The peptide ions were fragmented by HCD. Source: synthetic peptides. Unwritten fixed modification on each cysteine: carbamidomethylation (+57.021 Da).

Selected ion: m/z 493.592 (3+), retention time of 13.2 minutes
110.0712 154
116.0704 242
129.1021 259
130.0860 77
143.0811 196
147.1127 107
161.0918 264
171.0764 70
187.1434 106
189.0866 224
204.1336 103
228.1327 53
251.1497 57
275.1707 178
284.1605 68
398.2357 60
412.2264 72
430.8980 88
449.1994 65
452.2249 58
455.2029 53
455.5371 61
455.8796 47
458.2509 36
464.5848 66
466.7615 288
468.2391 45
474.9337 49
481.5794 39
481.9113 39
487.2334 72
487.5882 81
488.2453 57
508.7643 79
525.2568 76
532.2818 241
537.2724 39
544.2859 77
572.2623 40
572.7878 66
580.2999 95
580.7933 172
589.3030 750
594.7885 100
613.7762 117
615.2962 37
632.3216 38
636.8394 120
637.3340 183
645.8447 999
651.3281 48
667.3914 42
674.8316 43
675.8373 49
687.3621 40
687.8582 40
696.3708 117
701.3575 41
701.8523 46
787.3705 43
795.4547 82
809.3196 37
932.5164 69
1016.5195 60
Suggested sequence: STLNMHQRVHAGK 99%
Modified residues: none
Elemental formula: C61H103N23O18S
Theoretical neutral mass: 1477.7572 Da
Matched intensity: 67%
Bonds covered: 10 of 12
Observed mass: 1477.754 Da
Fragment matches:
imm. H	110.0712
y1-18	129.1021
y1-17	130.0860
y1	147.1127
a2	161.0918
b2-18	171.0764
b2	189.0866
y2	204.1336
internal LN	228.1327
y3	275.1707
b3-18	284.1605
y7^2+	398.2357
y4	412.2264
y11^3+	430.8980
y8-17^2+	458.2509
y12^3+	464.5848
y8^2+	466.7615
prec-18^3+	487.5882
y9^2+	532.2818
y10-17^2+	580.7933
y10^2+	589.3030
y11-17^2+	637.3340
y11^2+	645.8447
y12-18^2+	687.3621
y12-17^2+	687.8582
y12^2+	696.3708
y7	795.4547
y8	932.5164